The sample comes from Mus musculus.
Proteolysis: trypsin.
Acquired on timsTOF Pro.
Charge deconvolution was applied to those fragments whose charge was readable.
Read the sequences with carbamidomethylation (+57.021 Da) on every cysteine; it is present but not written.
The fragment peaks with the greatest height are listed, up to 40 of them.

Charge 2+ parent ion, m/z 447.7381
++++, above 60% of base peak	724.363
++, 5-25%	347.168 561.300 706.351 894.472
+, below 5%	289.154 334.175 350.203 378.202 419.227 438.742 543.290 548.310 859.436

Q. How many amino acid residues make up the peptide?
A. 7 residues.

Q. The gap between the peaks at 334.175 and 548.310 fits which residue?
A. They sit 214.135 apart, and that matches lysine (K) with hydroxyisobutyrylation (residue mass 214.132).

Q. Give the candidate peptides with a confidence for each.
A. GIYK[+86.0368]GDR (fairly confident, 90%)

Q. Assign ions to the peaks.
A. 724.363 [y5]; 894.472 [precursor]; 561.300 [y4]; 347.168 [y3]; 706.351 [y5-H2O]; 548.310 [b4]; 334.175 [b3]; 419.227 [y6^2]; 378.202 [internal YK[+86.0368]]; 543.290 [y4-H2O]

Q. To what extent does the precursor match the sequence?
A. The deviation from the calculated m/z of 447.7376 is +1.1 ppm.

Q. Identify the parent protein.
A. Transmembrane emp24 domain-containing protein 2 (Tmed2, Q9R0Q3), residues 68 to 74.

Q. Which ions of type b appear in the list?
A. b3 and b4.

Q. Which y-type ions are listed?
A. y3, y4, y5 and y6.